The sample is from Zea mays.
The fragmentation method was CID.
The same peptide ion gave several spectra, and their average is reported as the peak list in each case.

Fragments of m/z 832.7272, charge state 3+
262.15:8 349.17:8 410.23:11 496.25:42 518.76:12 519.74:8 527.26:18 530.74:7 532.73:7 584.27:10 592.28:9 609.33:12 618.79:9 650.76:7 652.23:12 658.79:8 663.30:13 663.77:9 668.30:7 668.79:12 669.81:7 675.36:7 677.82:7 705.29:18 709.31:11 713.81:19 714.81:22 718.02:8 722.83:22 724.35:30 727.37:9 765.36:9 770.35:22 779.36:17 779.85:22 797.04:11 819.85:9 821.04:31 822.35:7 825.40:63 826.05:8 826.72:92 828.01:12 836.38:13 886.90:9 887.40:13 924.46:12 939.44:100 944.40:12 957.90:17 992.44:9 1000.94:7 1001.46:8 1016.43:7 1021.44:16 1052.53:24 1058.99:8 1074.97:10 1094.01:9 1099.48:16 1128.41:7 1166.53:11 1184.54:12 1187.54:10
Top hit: QGLGVKPEDN(deam)GSC(cam)TLNTDIFSSR
Match confidence: 99%
PTMs: deamidation on N10 and carbamidomethylation on C13
Chemical formula: C103H166N30O40S
Explained intensity: 64%
Interpreted peaks: 262.15 (y_2), 349.17 (y_3), 496.25 (y_4), 592.28 (b_12(2+)), 609.33 (y_5), 663.30 (b_13-H2O(2+)), 663.77 (b_13-NH3(2+)), 713.81 (b_14-H2O(2+)), 722.83 (b_14(2+)), 724.35 (y_6), 770.35 (b_15-H2O(2+)), 779.36 (b_15(2+)), 779.85 (b_15(2+) 13C), 825.40 (y_7), 826.72 (precursor-H2O(3+)), 836.38 (b_16(2+)), 886.90 (b_17(2+)), 887.40 (b_17(2+) 13C), 924.46 (b_9), 939.44 (y_8), 944.40 (b_18(2+)), 992.44 (b_19-NH3(2+)), 1000.94 (b_19(2+)), 1001.46 (b_19(2+) 13C), 1021.44 (y_18(2+)), 1052.53 (y_9), 1099.48 (y_20(2+)), 1166.53 (b_12-NH3), 1184.54 (y_22(2+))